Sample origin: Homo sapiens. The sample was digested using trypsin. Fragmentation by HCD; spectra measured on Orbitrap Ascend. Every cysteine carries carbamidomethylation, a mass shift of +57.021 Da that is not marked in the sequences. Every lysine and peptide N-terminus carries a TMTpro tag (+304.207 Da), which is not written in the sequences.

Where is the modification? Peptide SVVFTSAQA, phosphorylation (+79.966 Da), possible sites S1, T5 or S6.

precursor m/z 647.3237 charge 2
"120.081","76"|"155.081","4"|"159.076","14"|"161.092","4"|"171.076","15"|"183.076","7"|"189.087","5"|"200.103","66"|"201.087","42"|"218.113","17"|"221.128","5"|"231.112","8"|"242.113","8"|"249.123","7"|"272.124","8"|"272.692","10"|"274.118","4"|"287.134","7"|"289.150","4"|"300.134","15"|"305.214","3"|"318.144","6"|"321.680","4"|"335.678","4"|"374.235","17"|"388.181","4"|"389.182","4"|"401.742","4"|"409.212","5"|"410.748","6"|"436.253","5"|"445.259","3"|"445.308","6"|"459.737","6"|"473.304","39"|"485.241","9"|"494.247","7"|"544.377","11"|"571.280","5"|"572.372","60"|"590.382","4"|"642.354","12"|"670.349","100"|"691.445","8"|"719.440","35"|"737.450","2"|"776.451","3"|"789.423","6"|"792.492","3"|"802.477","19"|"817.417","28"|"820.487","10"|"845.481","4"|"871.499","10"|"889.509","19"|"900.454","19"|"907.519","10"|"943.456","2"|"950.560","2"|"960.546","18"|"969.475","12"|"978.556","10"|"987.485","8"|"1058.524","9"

When tested against b2 at 571.280, b3 at 670.349 and b4 at 817.417, the placement at S1 holds and the placement at T5 does not. S1 accounts for b2 at 571.280, b3 at 670.349 and b4 at 817.417, which S6 cannot do. S1 is the site: S[+79.9663]VVFTSAQA.

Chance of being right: 99%
Assignments: 120.08 = immonium F, 159.08 = internal-SA, 161.09 = internal-TS-28, 171.08 = internal-TS-18, 189.09 = internal-TS, 200.10 = y2-18, 201.09 = y2-17, 218.11 = y2, 221.13 = internal-FT-28, 231.11 = internal-FT-18, 249.12 = internal-FT, 272.12 = y3-17, 287.13 = internal-SAQ, 289.15 = y3, 305.21 = intact tag, 388.18 = internal-TSAQ, 473.30 = b2-98, 571.28 = b2, 572.37 = b3-98, 642.35 = a3, 670.35 = b3, 719.44 = b4-98, 789.42 = a4, 817.42 = b4, 820.49 = b5-98, 900.45 = b5-18, 907.52 = b6-98, 978.56 = b7-98, 987.49 = b6-18, 1058.52 = b7-18